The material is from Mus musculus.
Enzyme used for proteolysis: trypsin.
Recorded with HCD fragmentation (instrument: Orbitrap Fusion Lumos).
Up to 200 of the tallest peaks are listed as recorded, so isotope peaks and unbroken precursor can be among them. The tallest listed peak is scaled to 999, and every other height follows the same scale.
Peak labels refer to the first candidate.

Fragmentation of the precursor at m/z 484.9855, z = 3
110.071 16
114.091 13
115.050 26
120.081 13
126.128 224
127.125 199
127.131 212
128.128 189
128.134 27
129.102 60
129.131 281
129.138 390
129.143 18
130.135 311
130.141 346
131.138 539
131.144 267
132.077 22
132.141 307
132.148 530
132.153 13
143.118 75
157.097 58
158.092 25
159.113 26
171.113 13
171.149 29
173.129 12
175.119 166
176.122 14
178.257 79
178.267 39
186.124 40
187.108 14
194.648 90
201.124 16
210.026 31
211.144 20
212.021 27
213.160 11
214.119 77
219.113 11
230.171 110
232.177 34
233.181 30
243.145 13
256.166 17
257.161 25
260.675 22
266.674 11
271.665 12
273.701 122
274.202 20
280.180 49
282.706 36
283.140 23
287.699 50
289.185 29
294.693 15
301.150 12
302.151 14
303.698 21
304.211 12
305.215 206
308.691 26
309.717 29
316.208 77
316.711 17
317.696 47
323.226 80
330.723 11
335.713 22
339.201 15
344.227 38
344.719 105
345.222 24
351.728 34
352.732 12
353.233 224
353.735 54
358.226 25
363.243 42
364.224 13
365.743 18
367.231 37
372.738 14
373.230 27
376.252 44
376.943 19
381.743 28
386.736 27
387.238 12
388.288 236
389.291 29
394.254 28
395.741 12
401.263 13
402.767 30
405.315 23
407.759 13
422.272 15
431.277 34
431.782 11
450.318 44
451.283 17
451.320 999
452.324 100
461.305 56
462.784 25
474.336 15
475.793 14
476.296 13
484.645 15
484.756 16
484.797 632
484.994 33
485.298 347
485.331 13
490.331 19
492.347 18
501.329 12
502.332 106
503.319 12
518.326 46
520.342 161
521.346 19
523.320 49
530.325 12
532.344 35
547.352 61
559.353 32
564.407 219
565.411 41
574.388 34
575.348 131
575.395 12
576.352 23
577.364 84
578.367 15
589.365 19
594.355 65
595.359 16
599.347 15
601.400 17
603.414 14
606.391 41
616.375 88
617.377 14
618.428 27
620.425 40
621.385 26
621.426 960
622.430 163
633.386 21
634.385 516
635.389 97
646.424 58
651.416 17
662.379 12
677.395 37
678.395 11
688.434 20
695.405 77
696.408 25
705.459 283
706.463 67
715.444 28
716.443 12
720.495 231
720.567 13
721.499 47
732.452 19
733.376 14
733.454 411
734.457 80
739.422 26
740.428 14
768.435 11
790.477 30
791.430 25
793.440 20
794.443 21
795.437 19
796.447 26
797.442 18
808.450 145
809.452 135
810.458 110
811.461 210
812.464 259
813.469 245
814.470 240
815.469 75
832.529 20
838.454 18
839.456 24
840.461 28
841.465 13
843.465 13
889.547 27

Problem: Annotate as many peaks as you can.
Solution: 451.320 y1, 621.426 y3, 131.138 tag reporter, 132.148 tag reporter, 634.385 b4, 733.454 b5, 129.138 tag reporter, 130.141 tag reporter, 130.135 tag reporter, 132.141 tag reporter, 705.459 a5, 129.131 tag reporter, 131.144 tag reporter, 720.495 y4, 126.128 tag reporter, 564.407 y2, 127.131 tag reporter, 305.215 tag ion, 127.125 tag reporter, 128.128 tag reporter, 622.430 y3 isotope, 520.342 b2, 502.332 b2-H2O, 452.324 y1 isotope, 635.389 b4 isotope, 616.375 b4-H2O, 577.364 b3, 734.457 b5 isotope, 214.119 internal GGV, 143.118 internal GI-CO, 706.463 a5 isotope, 547.352 internal K[+304.2071]GG, 129.102 internal GV-CO, 646.424 internal K[+304.2071]GGV, 157.097 internal GV, 280.180 b3-H2O²⁺, 721.499 y4 isotope, 317.696 b4²⁺, 606.391 a4, 565.411 y2 isotope, 367.231 b5²⁺, 282.706 y2²⁺, 559.353 b3-H2O, 289.185 b3²⁺, 715.444 b5-H2O, 889.547 b7, 128.134 tag reporter, 308.691 b4-H2O²⁺, 115.050 internal GG, 358.226 b5-H2O²⁺, 260.675 b2²⁺, 832.529 b6, 490.331 internal K[+304.2071]G, 521.346 b2 isotope, 492.347 a2, 129.143 tag reporter, 256.166 internal GVV, 578.367 b3 isotope, 603.414 y3-H2O, 617.377 b4-H2O isotope, 407.759 b6-H2O²⁺, 171.113 internal GI, 132.153 tag reporter, 503.319 b2-NH3, 716.443 b5-H2O isotope

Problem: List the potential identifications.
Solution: SK[+304.2071]GGVVGIK[+304.2071] 99%

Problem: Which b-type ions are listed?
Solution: b2, b3, b4, b5, b6 and b7.